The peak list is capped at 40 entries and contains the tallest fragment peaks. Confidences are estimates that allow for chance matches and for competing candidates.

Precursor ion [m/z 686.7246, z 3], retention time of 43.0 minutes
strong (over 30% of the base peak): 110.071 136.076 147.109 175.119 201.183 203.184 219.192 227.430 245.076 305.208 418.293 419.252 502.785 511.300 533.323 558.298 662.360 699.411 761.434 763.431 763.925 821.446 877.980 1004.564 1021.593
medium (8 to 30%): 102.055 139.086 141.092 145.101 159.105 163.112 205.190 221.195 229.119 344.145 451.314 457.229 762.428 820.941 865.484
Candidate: (itraq8)-LN(deam)EVLYPPLRPSQAR
Chance of being right: 99%
Chemical formula: C86[13C]7H152N25[15N]O26; Calculated mass: 2057.1576 Da; Explained intensity: 48%; Backbone bonds with an ion: 7 of 14; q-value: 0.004; From protein: 1-phosphatidylinositol 4,5-bisphosphate phosphodiesterase (PLCB3, A0A452FAC8); Protein positions: 259-273; Precursor neutral mass: 2057.152 Da
Peak identities: 102.055: E immonium | 136.076: Y immonium | 175.119: y(1) | 229.119: internal-EV | 245.076: internal-N(deam)E | 344.145: internal-N(deam)EV | 418.293: b(1) | 457.229: internal-N(deam)EVL | 502.785: y(9)-NH3++ | 511.300: y(9)++ | 533.323: b(2) | 558.298: y(5) | 662.360: b(3) | 761.434: b(4) | 763.431: y(13)++ | 820.941: y(14)++ | 1004.564: y(9)-NH3 | 1021.593: y(9)

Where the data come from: This sample is of Capra hircus origin. Recorded for this sample: strain: Anhui white goat; material: ovary; itraq mix: prepubertal and pubertal ovaries. The protease here was trypsin. These spectra were measured on Q Exactive HF.